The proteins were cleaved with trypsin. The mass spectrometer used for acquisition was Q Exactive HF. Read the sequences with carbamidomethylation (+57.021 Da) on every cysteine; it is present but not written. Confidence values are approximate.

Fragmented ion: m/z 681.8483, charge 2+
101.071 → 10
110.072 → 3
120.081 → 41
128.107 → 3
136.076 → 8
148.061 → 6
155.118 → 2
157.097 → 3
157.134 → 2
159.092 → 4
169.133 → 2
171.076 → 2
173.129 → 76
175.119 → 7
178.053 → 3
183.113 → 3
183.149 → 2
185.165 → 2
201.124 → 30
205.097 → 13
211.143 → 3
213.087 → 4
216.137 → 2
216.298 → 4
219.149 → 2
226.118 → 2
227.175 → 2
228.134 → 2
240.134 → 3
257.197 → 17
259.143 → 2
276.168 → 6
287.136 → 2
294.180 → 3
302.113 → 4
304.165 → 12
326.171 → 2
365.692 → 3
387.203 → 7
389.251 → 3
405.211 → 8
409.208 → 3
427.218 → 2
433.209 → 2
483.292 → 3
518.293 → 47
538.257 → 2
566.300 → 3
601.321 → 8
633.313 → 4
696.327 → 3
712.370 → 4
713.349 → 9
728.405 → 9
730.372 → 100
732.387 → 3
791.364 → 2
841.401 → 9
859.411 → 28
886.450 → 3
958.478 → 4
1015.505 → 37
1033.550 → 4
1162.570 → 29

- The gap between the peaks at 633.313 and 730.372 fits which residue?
  The residue matching the gap of 97.059 is proline (P), residue mass 97.053.

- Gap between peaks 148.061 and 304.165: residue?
  Observed 156.104, residue mass 156.101, matched to arginine (R).

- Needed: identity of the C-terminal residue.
  It is glutamate (E).

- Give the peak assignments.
  148.061 is y1; 304.165 is y2; 518.293 is y4; 365.692 is y6^2+; 859.411 is y7; 1015.505 is y9; 1162.570 is y10; 201.124 is b2; 405.211 is b4; 633.313 is b6; 730.372 is b7; 958.478 is b9; 287.136 is y2-NH3; 713.349 is y6-NH3; 841.401 is y7-H2O; 183.113 is b2-H2O; 387.203 is b4-H2O; 712.370 is b7-H2O; 173.129 is a2; 157.097 is internal GV; 205.097 is internal FG; 213.087 is internal PD; 326.171 is internal VEP; 427.218 is internal PDLT; 433.209 is internal FGVE; 120.081 is imm F

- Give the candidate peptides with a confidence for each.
  TVFGVEPDLTRE
ID confidence: 0.99
Also possible: none

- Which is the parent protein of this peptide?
  Cytosolic non-specific dipeptidase (Cndp2, Q9D1A2), residues 403 to 414.

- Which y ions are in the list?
  y1, y2, y4, y6, y7, y9 and y10.

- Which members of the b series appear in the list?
  b2, b4, b6, b7 and b9.

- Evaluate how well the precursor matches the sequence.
  Calc. m/z 681.8486, error -0.5 ppm.